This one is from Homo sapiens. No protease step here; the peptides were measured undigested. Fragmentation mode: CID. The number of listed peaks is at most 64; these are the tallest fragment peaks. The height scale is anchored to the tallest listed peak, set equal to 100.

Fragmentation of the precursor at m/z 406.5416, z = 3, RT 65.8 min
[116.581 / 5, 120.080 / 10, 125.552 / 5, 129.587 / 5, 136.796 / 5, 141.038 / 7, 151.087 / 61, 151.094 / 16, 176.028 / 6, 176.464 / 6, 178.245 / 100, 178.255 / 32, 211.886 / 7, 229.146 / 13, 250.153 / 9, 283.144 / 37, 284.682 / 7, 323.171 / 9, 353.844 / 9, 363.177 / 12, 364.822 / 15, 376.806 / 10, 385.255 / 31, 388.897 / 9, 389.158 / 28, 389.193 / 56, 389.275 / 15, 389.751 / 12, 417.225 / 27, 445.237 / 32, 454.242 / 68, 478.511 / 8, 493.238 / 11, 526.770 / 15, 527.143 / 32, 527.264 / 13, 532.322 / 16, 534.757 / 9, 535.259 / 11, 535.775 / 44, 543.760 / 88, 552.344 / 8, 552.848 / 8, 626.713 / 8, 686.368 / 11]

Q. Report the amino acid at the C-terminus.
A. Leucine or isoleucine, symbol L/I.

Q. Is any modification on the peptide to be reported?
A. None.

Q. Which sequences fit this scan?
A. FYSRFHFTL [almost certain]

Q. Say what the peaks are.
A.
- 543.760: b8++
- 454.242: y7++
- 535.775: y8++
- 283.144: a2
- 445.237: y7-H2O++
- 526.770: y8-H2O++
- 527.264: y8-NH3++
- 535.259: b8-H2O++ isotope
- 493.238: b7++
- 120.080: Imm-F
- 534.757: b8-H2O++

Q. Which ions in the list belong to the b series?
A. b7 and b8.

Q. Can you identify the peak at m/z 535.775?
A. That's y8++ at m/z 535.775, in other words the last 8 residues (YSRFHFTL), charge 2+.

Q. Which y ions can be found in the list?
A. y7 and y8.